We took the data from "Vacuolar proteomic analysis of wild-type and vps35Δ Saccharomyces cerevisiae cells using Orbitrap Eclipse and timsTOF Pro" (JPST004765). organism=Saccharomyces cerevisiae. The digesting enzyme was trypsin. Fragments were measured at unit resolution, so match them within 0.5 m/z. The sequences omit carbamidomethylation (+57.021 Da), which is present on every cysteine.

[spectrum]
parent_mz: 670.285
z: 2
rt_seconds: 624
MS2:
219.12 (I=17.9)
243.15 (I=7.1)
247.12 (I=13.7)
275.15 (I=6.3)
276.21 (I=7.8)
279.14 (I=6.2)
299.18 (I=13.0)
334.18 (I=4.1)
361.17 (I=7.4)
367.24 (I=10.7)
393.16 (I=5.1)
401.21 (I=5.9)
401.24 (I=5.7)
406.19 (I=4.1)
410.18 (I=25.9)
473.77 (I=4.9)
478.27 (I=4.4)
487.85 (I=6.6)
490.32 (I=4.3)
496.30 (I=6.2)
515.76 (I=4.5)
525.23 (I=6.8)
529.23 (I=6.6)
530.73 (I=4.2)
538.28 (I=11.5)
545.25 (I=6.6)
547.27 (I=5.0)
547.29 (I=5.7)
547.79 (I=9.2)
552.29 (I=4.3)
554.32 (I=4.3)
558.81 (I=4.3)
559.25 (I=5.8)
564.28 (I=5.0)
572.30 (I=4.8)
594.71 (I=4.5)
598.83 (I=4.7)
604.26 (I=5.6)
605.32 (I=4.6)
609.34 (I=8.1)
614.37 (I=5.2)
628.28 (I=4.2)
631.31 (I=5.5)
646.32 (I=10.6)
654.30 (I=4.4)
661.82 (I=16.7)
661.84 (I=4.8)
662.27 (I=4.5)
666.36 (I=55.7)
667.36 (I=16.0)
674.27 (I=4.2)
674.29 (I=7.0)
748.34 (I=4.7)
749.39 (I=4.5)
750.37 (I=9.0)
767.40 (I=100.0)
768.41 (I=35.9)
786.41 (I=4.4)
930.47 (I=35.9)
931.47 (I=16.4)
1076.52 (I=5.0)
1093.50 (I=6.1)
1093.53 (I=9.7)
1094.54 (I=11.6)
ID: MDYYTGNQYGK
Confidence: very high, 99%
Molecular formula: C59H82N14O20S | Monoisotopic mass: 1338.5551 Da | Intensity explained: 61% | Bond coverage: 6 of 10 | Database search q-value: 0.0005 | Species: Saccharomyces cerevisiae | Precursor neutral mass: 1338.555 Da | Cleavage: one end was not made by the enzyme
Fragment annotation:
- 767.40: y7
- 666.36: y6
- 768.41: y7 13C
- 930.47: y8
- 410.18: b3
- 219.12: a2
- 931.47: y8 13C
- 667.36: y6 13C
- 247.12: b2
- 538.28: y9-H2O++
- 367.24: y3
- 646.32: a5
- 1093.53: y9
- 750.37: y7-NH3
- 609.34: y5
- 674.29: b5
- 545.25: a4
- 547.29: y9++
- 1076.52: y9-NH3
- 478.27: y4-NH3